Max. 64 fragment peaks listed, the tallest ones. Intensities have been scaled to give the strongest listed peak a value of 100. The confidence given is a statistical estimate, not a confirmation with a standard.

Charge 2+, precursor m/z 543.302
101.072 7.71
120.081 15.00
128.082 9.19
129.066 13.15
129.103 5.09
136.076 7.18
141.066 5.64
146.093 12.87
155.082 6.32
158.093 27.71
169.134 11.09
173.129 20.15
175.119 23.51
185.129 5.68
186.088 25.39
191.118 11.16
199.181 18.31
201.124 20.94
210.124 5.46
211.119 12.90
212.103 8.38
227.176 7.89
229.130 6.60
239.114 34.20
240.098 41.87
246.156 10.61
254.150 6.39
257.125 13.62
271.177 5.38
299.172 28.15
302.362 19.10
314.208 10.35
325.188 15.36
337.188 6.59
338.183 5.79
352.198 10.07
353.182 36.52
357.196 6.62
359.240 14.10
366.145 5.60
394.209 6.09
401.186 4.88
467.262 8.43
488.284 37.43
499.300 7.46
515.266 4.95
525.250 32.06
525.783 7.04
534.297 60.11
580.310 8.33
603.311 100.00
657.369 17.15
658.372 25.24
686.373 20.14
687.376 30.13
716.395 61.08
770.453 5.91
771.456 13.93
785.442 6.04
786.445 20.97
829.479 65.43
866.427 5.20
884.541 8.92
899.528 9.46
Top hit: QQLIDEIAR (confidence 99%)
PTMs: none; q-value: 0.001
Labelled peaks: 101.072: a1, 158.093: y1-NH3, 175.119: y1, 185.129: IA internal, 199.181: LI-CO internal, 227.176: LI internal, 229.130: a2, 239.114: b2-H2O, 240.098: b2-NH3, 246.156: y2, 257.125: b2, 352.198: b3-H2O, 353.182: b3-NH3, 359.240: y3, 488.284: y4, 534.297: precursor-H2O 2+, 580.310: b5-H2O, 603.311: y5, 716.395: y6, 829.479: y7

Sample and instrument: Organism of origin: Legionella pneumophila. The sample was digested using trypsin. For these measurements the instrument was Q Exactive and fragmentation was done by HCD.